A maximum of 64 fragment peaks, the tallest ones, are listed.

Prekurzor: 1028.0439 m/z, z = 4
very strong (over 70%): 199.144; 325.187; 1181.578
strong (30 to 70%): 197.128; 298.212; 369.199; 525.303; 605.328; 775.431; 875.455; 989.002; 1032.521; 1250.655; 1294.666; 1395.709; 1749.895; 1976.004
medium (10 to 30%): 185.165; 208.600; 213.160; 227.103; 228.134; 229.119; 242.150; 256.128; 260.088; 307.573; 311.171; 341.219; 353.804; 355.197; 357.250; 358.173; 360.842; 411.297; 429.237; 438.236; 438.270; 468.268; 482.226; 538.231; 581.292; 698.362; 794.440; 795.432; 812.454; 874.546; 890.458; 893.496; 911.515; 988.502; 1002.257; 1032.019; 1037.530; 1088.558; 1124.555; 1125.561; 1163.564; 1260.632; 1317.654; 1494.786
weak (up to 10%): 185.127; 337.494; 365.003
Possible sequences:
* VVVLQGDTVLDSVNGLPVQLSPEPSAVTIGSFDGLHVGHR (confidence 99%)
PTMs: none; Calculated mass: 4108.1593 Da; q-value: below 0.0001; Protein's organism: Chlorobaculum tepidum
Annotation: int(VL-28) (185.165), int(PV) (197.128), b2 (199.144), int(VL) (213.160), int(PE) (227.103), int(VQ) (228.134), int(LD) (229.119), int(LQ) (242.150), int(PSA) (256.128), b3 (298.212), int(PVQ) (325.187), int(VLQ) (341.219), int(PSAV) (355.197), int(SVNG) (358.173), y3 (369.199), b4 (411.297), int(DTVL) (429.237), int(LPVQ) (438.270), y4 (468.268), int(PEPSA) (482.226), int(PVQLS) (525.303), int(PEPSAV) (581.292), y5 (605.328), y13(2+) (698.362), y7 (775.431), b8-18 (794.440), b8-17 (795.432), b8 (812.454), y17(2+) (875.455), y8 (890.458), b9-18 (893.496), b9 (911.515), y19(2+) (988.502), y19(2+) M+1 (989.002), y20(2+) (1032.019), y20(2+) M+1 (1032.521), y9 (1037.530), y21(2+) (1088.558), y10 (1124.555), y10 M+1 (1125.561), y11-18 (1163.564), y11 (1181.578), y24(2+) (1250.655), y12 (1294.666), y13 (1395.709), y14 (1494.786), y17 (1749.895), y19 (1976.004)

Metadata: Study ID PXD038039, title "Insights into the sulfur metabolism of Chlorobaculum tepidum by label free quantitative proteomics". The material is from Chlorobaculum tepidum TLS. Conditions of this sample: material: whole cell lysate; time: 40 hours post incubation. The digestion used trypsin. Fragmentation: HCD.